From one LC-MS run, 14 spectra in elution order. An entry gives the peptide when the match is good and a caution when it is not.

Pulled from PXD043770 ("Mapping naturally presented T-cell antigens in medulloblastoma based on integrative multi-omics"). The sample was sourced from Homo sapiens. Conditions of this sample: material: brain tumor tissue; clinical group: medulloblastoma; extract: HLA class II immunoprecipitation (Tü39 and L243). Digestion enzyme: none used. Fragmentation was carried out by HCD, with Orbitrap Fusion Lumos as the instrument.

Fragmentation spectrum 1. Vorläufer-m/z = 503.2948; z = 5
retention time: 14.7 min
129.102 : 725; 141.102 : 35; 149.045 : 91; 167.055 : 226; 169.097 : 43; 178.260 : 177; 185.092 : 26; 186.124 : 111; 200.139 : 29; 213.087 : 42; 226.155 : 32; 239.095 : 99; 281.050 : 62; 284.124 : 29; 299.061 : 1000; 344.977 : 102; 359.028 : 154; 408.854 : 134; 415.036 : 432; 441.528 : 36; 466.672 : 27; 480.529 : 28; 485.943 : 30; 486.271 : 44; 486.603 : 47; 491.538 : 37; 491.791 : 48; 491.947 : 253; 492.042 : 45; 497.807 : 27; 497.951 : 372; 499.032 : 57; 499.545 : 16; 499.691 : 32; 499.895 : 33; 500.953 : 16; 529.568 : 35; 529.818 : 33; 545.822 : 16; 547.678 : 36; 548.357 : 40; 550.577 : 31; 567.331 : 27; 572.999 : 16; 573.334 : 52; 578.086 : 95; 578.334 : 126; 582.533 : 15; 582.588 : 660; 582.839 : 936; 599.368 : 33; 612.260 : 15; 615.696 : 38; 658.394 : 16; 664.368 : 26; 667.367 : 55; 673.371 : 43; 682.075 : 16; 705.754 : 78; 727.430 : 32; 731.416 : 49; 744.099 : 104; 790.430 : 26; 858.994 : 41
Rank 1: GKPDAAKKGVVKAEKSKKKKEEE
Probability correct: 90%
Alternative assignments: nothing close
Share of listed intensity explained: 9%; Protein match: High mobility group protein B1 (HMGB1, P09429); Precursor neutral mass: 2511.438 Da; Order not shown by the fragments: G1-K2, G9-V11, A13-E14, K15-K17, K18-E23
Interpreted peaks: 186.124: b2, 744.099: y20+++, 705.754: y19+++, 667.367: y11++, 731.416: y12++, 169.097: b2-NH3, 858.994: y15++, 615.696: y16+++, 499.895: precursor-H2O^5 iso1, 499.691: precursor-H2O^5, 567.331: y9++, 790.430: y6, 682.075: y18+++, 572.999: y15+++, 658.394: y17+++

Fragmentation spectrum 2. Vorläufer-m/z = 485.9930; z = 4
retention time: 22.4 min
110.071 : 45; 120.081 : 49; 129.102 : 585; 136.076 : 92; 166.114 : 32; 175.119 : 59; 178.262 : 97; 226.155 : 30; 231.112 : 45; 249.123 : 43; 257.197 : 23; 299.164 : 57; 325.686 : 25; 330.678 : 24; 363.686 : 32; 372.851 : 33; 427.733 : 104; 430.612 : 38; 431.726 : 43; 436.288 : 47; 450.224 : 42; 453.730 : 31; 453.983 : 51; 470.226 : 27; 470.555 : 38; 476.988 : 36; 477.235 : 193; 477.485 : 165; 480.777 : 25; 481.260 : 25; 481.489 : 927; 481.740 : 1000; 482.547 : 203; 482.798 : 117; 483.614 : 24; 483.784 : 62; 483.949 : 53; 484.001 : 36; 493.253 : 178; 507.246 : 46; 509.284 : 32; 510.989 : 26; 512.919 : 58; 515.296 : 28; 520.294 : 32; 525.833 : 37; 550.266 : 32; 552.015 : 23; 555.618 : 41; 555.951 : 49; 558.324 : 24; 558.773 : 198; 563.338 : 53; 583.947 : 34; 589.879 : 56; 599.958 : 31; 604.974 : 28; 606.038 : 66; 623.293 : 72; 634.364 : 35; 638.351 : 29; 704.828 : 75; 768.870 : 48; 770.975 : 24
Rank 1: EFKKYEMMKEHERR
Probability correct: 99%
Alternative assignments: nothing close
Share of listed intensity explained: 56%; Protein match: Nucleobindin-2 (NUCB2, P80303); Precursor neutral mass: 1939.943 Da; Order not shown by the fragments: H11-E12
Interpreted peaks: 481.740: precursor-NH3++++, 481.489: precursor-H2O++++, 558.773: y8++, 493.253: y7++, 427.733: y6++, 136.076: imm. Y, 704.828: y10++, 623.293: y9++, 175.119: y1, 512.919: y11+++, 299.164: y4++, 453.983: y13++++ iso1, 120.081: imm. F, 555.951: y12+++ iso1, 768.870: y11++, 110.071: imm. H, 249.123: a2, 555.618: y12+++, 372.851: y8+++, 363.686: y5++, 166.114: y2++, 453.730: y13++++, 515.296: b4-H2O, 257.197: int(KK)

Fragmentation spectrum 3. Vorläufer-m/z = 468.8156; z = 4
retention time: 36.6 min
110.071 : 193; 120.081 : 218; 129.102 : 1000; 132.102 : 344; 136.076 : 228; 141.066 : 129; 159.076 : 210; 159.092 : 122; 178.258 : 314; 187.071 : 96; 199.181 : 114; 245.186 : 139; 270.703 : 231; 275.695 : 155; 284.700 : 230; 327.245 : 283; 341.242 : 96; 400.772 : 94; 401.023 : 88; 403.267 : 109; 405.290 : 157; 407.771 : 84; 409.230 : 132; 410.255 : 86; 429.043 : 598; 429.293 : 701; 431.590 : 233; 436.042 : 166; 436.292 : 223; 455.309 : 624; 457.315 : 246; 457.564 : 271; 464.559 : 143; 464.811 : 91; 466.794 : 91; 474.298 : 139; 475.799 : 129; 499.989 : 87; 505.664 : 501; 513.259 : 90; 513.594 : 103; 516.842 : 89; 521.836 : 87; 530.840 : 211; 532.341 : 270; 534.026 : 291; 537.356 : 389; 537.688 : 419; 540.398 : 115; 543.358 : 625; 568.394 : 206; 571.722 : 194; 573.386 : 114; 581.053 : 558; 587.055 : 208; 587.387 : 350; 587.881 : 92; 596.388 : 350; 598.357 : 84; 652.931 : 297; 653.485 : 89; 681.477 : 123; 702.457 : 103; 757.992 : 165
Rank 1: RLGKILKIHRNGKLLL
Probability correct: 99%
Alternative assignments: nothing close
Share of listed intensity explained: 38%; Protein match: Lysine-specific demethylase PHF2 (PHF2, O75151); Precursor neutral mass: 1871.233 Da; Order not shown by the fragments: R1-K4, H9-K13
Interpreted peaks: 543.358: b14+++, 455.309: b4, 581.053: b15+++, 505.664: b13+++, 596.388: y10++, 132.102: y1, 652.931: y11++, 532.341: y9++, 284.700: b5++, 568.394: b5, 110.071: imm. H, 757.992: b13++, 405.290: b7++, 275.695: b5-H2O++, 464.559: precursor-NH3++++, 245.186: y2, 475.799: y8++, 681.477: b6, 540.398: a5, 341.242: b6++, 464.811: precursor-NH3++++ iso1, 653.485: a6

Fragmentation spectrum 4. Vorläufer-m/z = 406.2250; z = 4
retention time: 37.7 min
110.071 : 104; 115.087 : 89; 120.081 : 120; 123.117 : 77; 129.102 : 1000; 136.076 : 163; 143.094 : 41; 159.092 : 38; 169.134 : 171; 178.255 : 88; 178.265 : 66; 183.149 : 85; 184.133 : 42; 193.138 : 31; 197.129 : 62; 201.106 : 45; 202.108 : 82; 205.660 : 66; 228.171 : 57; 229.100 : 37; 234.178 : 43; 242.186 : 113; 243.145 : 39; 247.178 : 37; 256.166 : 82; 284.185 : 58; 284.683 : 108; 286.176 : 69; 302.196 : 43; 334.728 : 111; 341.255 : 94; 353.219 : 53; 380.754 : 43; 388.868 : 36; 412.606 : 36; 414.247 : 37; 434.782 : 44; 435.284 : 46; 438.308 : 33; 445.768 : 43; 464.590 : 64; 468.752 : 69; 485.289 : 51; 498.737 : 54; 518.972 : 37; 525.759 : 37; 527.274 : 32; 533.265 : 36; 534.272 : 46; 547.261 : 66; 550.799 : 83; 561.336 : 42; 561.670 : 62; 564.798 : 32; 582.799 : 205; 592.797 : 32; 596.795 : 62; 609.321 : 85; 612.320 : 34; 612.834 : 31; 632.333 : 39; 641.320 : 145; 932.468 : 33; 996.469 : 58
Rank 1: IKVPMM[Oxidation]NSKKYPVA
Probability correct: 80%
Alternative assignments: IKVPM[Oxidation]MNSKKYPVA (prob. 10%)
These differ only in where the modification sits.
Protein match: Plasma protease C1 inhibitor (SERPING1, P05155); Precursor neutral mass: 1620.871 Da
Interpreted peaks under the best match: 136.076: imm. Y, 641.320: y11++, 242.186: b2, 341.255: b3, 609.321: y11-CH4SO++, 286.176: y3, 353.219: y6++, 438.308: b4, 527.274: y9++, 592.797: y10++

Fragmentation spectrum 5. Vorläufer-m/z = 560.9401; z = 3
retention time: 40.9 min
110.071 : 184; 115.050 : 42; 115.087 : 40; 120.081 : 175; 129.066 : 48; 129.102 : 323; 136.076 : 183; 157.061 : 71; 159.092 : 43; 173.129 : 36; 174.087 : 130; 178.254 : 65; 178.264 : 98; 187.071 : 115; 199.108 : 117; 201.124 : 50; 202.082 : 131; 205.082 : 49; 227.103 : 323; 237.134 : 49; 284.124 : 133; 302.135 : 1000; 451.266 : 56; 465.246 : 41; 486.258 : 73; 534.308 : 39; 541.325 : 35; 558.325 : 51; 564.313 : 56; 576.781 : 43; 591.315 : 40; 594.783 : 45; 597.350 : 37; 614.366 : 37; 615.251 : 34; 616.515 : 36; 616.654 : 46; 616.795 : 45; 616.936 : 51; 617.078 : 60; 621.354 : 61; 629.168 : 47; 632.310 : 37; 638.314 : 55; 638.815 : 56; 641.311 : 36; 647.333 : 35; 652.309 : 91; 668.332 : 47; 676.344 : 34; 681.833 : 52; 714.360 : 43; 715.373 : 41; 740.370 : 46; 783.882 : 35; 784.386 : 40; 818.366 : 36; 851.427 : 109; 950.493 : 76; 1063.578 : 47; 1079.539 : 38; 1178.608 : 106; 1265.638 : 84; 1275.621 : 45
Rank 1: NSDIVHVEKEEVPEG
Probability correct: 90%
Alternative assignments: nothing close
Share of listed intensity explained: 38%; Protein match: Bcl-2-like protein 13 (BCL2L13, Q9BXK5); Precursor neutral mass: 1679.798 Da; Order not shown by the fragments: D3-V5, H6-V12, E14-G15
Interpreted peaks: 302.135: y3, 110.071: imm. H, 284.124: y3-H2O, 202.082: b2, 174.087: a2, 187.071: y2-H2O, 486.258: int(VEKE), 681.833: b12-NH3++, 205.082: y2, 740.370: y13++, 576.781: y10++, 465.246: int(DIVH), 784.386: y14++ iso1, 783.882: y14++

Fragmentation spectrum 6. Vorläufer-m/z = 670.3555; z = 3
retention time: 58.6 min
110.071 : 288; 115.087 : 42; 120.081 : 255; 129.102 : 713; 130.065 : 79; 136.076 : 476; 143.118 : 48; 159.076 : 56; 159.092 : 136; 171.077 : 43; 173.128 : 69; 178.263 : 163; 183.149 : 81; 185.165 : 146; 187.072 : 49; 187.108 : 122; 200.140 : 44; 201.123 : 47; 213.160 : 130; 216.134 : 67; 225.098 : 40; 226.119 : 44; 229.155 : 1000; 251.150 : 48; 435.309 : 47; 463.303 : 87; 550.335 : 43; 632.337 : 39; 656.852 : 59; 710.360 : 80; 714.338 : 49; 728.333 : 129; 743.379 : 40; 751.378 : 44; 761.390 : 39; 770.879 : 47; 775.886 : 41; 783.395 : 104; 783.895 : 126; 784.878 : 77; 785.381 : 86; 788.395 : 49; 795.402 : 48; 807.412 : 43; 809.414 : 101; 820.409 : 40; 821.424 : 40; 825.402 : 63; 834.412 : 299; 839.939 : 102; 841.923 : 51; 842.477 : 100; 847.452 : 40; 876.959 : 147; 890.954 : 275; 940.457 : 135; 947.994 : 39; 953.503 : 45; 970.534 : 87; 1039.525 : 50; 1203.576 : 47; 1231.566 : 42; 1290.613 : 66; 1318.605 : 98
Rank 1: VILHSGSDMVQAERSGIPI
Probability correct: 99%
Alternative assignments: nothing close
Share of listed intensity explained: 40%; Protein match: Complement C3 (C3, P01024); Precursor neutral mass: 2008.045 Da; Order not shown by the fragments: V1-I2, L3-H4, G6-D8, A12-G16, P18-I19
Interpreted peaks: 229.155: y2, 834.412: b16++, 110.071: imm. H, 890.954: b17++, 185.165: a2, 940.457: b9, 213.160: b2, 809.414: b8, 842.477: y8, 970.534: y9, 463.303: b4, 825.402: b16-H2O++, 1039.525: b10, 435.309: a4, 953.503: y9-NH3, 550.335: b5

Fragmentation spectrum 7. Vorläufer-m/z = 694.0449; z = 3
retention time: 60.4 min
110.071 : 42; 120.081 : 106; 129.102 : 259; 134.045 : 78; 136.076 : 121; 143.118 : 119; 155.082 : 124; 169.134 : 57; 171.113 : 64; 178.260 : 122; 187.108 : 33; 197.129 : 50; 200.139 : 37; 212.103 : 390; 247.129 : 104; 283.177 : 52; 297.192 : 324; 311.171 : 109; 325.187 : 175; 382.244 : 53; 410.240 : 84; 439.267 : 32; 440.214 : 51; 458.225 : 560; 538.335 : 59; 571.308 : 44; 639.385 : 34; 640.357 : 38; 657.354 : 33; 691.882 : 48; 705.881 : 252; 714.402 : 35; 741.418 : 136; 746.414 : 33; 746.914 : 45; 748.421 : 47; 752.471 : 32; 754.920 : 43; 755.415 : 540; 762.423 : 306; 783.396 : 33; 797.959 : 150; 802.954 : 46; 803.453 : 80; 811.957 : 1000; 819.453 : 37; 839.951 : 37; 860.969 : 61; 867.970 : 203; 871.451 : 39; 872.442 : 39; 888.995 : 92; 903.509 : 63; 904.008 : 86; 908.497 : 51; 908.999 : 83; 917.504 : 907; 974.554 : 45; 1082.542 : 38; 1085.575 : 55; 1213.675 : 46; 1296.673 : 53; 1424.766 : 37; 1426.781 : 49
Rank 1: VPGGVKTIEANGRMVIPGGID
Probability correct: 98%
Alternative assignments: nothing close
Share of listed intensity explained: 66%; Protein match: Dihydropyrimidinase-related protein 1 (CRMP1, Q14194); Precursor neutral mass: 2079.113 Da; Order not shown by the fragments: V1-P2, E9-R13, P17-G18
Interpreted peaks: 811.957: b16++, 917.504: b19++, 458.225: y5, 755.415: b15++, 212.103: int(PGG), 705.881: b14++, 325.187: int(IPGG), 155.082: int(PG), 143.118: int(GI-CO), 311.171: b4, 247.129: y2, 888.995: b18++, 410.240: b5, 908.999: b19-NH3++, 803.453: b16-H2O++ iso1, 134.045: y1, 171.113: int(GI), 538.335: b6, 169.134: a2, 382.244: a5, 283.177: a4, 440.214: y5-H2O, 908.497: b19-H2O++, 197.129: b2, 802.954: b16-H2O++, 746.914: b15-H2O++ iso1, 571.308: y6, 640.357: b13++, 639.385: b7, 746.414: b15-H2O++, 752.471: b8, 439.267: int(PGGVK)

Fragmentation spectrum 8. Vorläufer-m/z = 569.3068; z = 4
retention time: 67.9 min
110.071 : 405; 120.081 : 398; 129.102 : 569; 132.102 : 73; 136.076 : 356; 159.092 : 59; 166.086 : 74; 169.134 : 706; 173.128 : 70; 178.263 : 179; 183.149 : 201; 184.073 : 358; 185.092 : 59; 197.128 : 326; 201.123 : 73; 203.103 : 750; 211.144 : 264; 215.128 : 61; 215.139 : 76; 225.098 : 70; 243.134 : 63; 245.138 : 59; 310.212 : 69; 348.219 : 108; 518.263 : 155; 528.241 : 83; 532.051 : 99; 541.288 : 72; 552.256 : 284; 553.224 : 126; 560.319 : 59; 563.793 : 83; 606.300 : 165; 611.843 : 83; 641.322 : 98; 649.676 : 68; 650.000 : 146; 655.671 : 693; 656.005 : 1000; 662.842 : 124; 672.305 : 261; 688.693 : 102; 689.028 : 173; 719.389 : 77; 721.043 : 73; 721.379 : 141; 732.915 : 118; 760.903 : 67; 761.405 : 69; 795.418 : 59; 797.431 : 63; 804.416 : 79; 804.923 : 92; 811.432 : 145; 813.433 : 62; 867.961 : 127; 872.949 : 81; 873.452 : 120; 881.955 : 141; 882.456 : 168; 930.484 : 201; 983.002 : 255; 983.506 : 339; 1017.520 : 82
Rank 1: LPVPVIRWYDSHGLITSHPS
Probability correct: 90%
Alternative assignments: nothing close
Share of listed intensity explained: 49%; Protein match: Cell adhesion molecule-related/down-regulated by oncogenes (CDON, Q4KMG0); Precursor neutral mass: 2273.198 Da; Order not shown by the fragments: P4-D10, S11-H12, T16-H18, P19-S20
Interpreted peaks: 656.005: y17+++ iso1, 203.103: y2, 655.671: y17+++, 110.071: imm. H, 136.076: imm. Y, 983.506: y17++ iso1, 211.144: b2, 983.002: y17++, 930.484: y9-H2O, 183.149: a2, 689.028: y18+++ iso1, 518.263: y10++, 811.432: y8, 721.379: y19+++ iso1, 688.693: y18+++, 641.322: y6, 528.241: y5, 1017.520: y10-H2O, 721.043: y19+++, 310.212: b3, 761.405: b13++ iso1, 760.903: b13++, 159.092: imm. W, 185.092: y2-H2O

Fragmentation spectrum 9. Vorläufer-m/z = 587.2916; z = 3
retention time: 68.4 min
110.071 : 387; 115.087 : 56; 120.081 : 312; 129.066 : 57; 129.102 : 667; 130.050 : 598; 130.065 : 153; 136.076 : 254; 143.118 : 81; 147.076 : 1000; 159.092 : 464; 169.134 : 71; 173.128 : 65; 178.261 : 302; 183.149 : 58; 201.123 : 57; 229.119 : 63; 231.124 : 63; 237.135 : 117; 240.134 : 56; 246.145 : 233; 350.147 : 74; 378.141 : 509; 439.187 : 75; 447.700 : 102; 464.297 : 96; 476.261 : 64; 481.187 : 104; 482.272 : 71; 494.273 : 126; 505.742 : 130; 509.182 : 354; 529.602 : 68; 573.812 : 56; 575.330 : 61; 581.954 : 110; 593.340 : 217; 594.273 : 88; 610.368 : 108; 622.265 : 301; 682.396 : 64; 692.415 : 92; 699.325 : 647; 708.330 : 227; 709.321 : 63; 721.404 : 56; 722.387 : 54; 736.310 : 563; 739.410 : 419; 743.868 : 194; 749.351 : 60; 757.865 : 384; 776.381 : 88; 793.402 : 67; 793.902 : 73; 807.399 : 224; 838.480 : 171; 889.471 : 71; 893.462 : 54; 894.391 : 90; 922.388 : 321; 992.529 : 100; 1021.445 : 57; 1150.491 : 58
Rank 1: [Gln->pyro-Glu]-QEHMINWVEKHVVQ
Probability correct: 99%
Alternative assignments: nothing close
Share of listed intensity explained: 69%; Protein match: ATP synthase peripheral stalk subunit b, mitochondrial (ATP5PB, P24539); Precursor neutral mass: 1758.853 Da; Order not shown by the fragments: Q1-H3
Interpreted peaks: 147.076: y1, 699.325: b11-H2O++, 130.050: y1-NH3, 736.310: b6, 378.141: b3, 159.092: imm. W, 739.410: y6, 110.071: imm. H, 757.865: b12++, 509.182: b4, 922.388: b7, 622.265: b5, 246.145: y2, 708.330: b11++, 807.399: b13++, 593.340: y5-NH3, 838.480: y7, 494.273: int(VEKH), 237.135: int(HV), 610.368: y5, 481.187: a4, 464.297: int(KHVV), 894.391: a7, 594.273: a5, 350.147: a3, 482.272: y4, 229.119: y2-NH3, 749.351: b12-NH3++, 1150.491: b9, 129.066: y1-H2O, 721.404: y6-H2O, 722.387: y6-NH3

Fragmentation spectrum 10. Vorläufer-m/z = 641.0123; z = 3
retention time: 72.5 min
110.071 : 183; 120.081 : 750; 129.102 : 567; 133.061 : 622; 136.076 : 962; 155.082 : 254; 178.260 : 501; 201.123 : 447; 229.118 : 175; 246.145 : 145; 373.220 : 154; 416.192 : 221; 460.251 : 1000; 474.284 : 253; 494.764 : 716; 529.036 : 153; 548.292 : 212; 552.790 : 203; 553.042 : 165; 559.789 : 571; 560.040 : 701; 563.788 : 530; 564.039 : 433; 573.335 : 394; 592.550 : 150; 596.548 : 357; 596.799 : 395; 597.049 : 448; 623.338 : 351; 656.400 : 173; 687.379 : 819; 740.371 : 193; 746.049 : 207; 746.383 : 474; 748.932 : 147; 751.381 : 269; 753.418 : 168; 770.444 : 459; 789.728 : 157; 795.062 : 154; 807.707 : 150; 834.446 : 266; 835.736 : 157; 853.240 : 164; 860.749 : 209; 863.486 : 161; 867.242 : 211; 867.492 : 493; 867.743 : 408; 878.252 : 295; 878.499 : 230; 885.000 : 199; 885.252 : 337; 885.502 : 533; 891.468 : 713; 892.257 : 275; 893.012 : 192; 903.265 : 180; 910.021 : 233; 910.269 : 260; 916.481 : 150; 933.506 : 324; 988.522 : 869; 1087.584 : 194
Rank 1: DLSKLVNYPGFNISTPR
Probability correct: 99%
Alternative assignments: nothing close
Share of listed intensity explained: 40%; Protein match: Zinc finger CCHC domain-containing protein 8 (ZCCHC8, Q6NZY4); Precursor neutral mass: 1920.015 Da; Order not shown by the fragments: D1-L2, S3-V6, T15-R17
Interpreted peaks: 460.251: y4, 136.076: imm. Y, 988.522: y9, 687.379: y6, 120.081: imm. F, 494.764: y9++, 891.468: y8, 770.444: b7, 201.123: a2, 573.335: y5, 933.506: b8, 834.446: y7, 416.192: int(PGFN), 1087.584: b10, 229.118: b2, 656.400: b6, 753.418: b7-NH3, 373.220: y3, 916.481: b8-NH3

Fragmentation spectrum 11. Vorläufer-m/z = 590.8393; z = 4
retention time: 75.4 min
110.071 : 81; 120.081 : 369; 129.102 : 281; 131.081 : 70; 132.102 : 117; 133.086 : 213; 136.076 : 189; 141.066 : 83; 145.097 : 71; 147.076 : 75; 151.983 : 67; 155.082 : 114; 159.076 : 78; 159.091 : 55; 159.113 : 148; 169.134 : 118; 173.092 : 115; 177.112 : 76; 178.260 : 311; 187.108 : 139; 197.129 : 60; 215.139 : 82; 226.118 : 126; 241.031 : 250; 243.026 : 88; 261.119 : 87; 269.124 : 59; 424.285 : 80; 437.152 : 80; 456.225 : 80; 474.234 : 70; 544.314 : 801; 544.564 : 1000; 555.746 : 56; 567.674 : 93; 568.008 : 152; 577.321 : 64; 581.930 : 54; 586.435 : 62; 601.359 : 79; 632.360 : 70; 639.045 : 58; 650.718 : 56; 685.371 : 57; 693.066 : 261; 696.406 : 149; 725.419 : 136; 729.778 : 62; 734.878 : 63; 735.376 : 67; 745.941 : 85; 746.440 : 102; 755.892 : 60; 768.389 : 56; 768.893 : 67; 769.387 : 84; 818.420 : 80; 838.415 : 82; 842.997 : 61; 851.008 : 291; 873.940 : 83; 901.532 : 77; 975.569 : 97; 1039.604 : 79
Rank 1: VSPGAFTPLVKLERLYLSKNQ
Probability correct: 90%
Alternative assignments: nothing close
Share of listed intensity explained: 54%; Protein match: Decorin (DCN, P07585); Precursor neutral mass: 2359.328 Da; Order not shown by the fragments: V1-S2, G4-F6, P8-L9, L12-K19
Interpreted peaks: 544.564: y19++++ iso1, 544.314: y19++++, 120.081: imm. F, 851.008: y14++, 693.066: y18+++, 136.076: imm. Y, 568.008: y14+++ iso1, 696.406: y11++, 159.113: a2, 187.108: b2, 725.419: y19+++, 226.118: int(PGA), 746.440: y12++ iso1, 567.674: y14+++, 261.119: y2, 745.941: y12++, 601.359: y15+++, 901.532: y15++, 147.076: y1, 632.360: y10++, 474.234: int(PGAFT), 735.376: y6-NH3

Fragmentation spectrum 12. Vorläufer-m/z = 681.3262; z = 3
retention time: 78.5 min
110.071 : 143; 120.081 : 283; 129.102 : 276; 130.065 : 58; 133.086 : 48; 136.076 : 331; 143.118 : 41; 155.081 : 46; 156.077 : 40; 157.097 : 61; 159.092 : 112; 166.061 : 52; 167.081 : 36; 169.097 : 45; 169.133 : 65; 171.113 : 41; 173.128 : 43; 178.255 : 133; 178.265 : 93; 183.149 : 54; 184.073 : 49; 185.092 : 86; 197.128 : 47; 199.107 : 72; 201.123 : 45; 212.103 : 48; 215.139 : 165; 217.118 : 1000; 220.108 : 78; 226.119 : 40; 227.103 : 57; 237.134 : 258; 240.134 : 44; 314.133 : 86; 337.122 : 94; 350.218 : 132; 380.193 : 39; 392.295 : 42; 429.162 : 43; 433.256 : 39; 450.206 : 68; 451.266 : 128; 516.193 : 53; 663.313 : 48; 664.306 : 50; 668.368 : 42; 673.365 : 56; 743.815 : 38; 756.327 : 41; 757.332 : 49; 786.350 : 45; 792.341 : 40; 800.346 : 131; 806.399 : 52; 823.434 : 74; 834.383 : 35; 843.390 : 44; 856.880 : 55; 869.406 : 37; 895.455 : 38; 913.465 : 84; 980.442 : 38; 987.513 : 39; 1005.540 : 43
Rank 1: SPESDSIQWFHNGNLIPT
Probability correct: 90%
Alternative assignments: nothing close
Share of listed intensity explained: 37%; Precursor neutral mass: 2040.957 Da; Order not shown by the fragments: S1-P2, S4-D5, S6-N14, P17-T18
Interpreted peaks: 217.118: y2, 120.081: imm. F, 110.071: imm. H, 800.346: b14++, 159.092: imm. W, 314.133: b3, 185.092: b2, 199.107: y2-H2O, 157.097: a2, 856.880: b15++, 516.193: b5, 429.162: int(PESD), 167.081: b2-H2O

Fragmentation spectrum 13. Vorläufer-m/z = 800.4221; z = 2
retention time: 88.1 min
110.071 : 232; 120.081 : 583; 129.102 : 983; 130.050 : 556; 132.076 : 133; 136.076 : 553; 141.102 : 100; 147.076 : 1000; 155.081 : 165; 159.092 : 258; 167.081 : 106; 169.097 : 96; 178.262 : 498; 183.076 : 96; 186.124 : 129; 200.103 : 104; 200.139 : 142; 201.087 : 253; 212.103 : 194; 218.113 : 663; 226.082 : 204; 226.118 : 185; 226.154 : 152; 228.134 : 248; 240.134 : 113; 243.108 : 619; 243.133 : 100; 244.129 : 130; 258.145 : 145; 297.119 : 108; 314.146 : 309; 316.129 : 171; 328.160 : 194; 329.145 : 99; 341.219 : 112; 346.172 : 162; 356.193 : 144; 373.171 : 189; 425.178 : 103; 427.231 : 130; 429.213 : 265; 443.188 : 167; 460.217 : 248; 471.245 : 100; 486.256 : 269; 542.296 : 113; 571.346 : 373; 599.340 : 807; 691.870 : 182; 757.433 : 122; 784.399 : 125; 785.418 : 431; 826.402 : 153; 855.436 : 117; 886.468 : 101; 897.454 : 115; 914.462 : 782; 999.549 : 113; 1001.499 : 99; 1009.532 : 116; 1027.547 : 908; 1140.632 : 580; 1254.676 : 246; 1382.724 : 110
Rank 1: KEDLIWELLNQAQ
Probability correct: 99%
Alternative assignments: nothing close
Share of listed intensity explained: 69%; Protein match: Serotransferrin (TF, P02787); Precursor neutral mass: 1598.830 Da; Order not shown by the fragments: K1-E2
Interpreted peaks: 147.076: y1, 1027.547: b8, 599.340: b5, 914.462: b7, 218.113: y2, 243.108: int(NQ), 1140.632: b9, 130.050: y1-NH3, 785.418: b6, 571.346: a5, 314.146: int(NQA), 486.256: b4, 429.213: int(IWE), 159.092: imm. W, 201.087: y2-NH3, 228.134: int(LN), 460.217: y4, 1254.676: b10, 328.160: y3-H2O, 373.171: b3, 691.870: b11++, 316.129: int(WE), 443.188: y4-NH3, 346.172: y3, 258.145: b2, 356.193: int(LNQ), 200.139: int(LN-CO), 427.231: int(LNQA), 1009.532: b8-H2O, 240.134: b2-H2O, 999.549: a8, 542.296: int(LIWE), 341.219: int(LLN), 1382.724: b11, 200.103: y2-H2O, 886.468: a7, 243.133: int(EL), 471.245: int(EDLI), 1001.499: y8, 329.145: y3-NH3

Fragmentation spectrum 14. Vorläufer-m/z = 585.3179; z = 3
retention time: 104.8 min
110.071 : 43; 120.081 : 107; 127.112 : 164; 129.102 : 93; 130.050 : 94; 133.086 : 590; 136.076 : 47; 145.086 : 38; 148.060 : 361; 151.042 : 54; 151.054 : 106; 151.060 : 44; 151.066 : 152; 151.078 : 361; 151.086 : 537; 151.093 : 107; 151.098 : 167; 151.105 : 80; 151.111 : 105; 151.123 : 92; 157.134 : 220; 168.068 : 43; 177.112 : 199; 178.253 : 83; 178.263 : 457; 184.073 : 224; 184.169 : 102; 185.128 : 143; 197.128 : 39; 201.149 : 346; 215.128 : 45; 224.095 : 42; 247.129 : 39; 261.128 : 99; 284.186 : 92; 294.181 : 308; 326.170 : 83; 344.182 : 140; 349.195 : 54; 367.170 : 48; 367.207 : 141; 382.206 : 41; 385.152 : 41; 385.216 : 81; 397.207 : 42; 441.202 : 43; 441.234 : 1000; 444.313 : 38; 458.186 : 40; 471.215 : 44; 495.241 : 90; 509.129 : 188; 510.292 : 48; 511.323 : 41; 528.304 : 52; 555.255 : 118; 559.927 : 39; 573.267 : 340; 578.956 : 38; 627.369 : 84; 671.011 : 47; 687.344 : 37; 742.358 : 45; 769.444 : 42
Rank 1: AIETIVAAMSNLVPPVE
Probability correct: 99%
Alternative assignments: nothing close
Share of listed intensity explained: 30%; Protein match: Guanine nucleotide-binding protein G(s) subunit alpha isoforms short (GNAS, P63092); Precursor neutral mass: 1752.932 Da; Order not shown by the fragments: A1-I2, E3-I5, M9-V13
Interpreted peaks: 441.234: y4, 148.060: y1, 294.181: int(VPP), 157.134: a2, 185.128: b2, 344.182: y3, 130.050: y1-H2O, 627.369: b6, 326.170: y3-H2O, 528.304: b5, 510.292: b5-H2O, 397.207: b4-H2O, 769.444: b8, 247.129: y2